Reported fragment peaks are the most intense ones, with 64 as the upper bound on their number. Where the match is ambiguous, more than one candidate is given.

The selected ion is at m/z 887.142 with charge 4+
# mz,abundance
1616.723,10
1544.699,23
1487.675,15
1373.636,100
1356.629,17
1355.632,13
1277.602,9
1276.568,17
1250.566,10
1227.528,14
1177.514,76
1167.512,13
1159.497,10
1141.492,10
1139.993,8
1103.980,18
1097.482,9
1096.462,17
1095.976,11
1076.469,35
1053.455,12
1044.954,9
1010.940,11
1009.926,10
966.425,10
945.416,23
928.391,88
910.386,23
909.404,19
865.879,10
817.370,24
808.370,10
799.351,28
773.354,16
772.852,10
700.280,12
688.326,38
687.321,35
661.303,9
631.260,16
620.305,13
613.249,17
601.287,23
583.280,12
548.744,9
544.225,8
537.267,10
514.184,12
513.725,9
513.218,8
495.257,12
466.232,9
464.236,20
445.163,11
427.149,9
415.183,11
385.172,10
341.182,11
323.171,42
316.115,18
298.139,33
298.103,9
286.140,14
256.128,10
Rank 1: VEGEESPAEPAATATSSNSDAGNPVTMQESHTESK
Certainty: 0.99
Could also be: nothing close
Modified residues: none
Calculated monoisotopic mass: 3544.5384 Da
Share of listed intensity explained: 81%
Backbone bonds with an ion: 26 of 34
Source protein: Protein phosphatase 1B (PPM1B, A0A8C0N3R5)
Protein positions: 423-457
Precursor neutral mass: 3544.539 Da
Residues the ladder does not order: V1-G3, P7-A8, P10-A11, T13-A14, T32-K35
Assignments:
256.13	int. SPA
286.14	b3
298.10	int. EGE-H2O
298.14	int. PAE
316.12	int. EGE
341.18	int. PAAT
385.17	int. ESPA
415.18	b4
464.24	y4
466.23	int. PAEPA
537.27	int. PAEPAA
544.23	b5
583.28	y5-H2O
601.29	y5
613.25	b6-H2O
631.26	b6
687.32	y12^2
688.33	y6
772.85	y14^2
773.35	y14^2 13C
799.35	b8
808.37	y15^2
817.37	y7
865.88	y16^2
909.40	y17^2
910.39	b9-H2O
928.39	b9
945.42	y8
966.43	y18^2
1009.93	y19^2
1044.95	y20-NH3^2
1053.46	y20^2
1076.47	y9
1096.46	b11
1103.98	y21^2
1159.50	y10-H2O
1167.51	b12
1177.51	y10
1250.57	b13-H2O
1276.57	y11
1355.63	y12-H2O
1356.63	y12-NH3
1373.64	y12
1487.68	y13
1544.70	y14

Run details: Source organism: Canis lupus familiaris. The study asks how oncogenic hepatocytes trigger cell competition through FGF21, and whether S-nitrosylation of ASK1 drives this. This proteomics run maps S-nitrosylated cysteines on FLAG-tagged canine ASK1 from MDCK cells after tetracycline-induced Scrib knockdown. Proteolysis: trypsin. Data were collected on Q Exactive.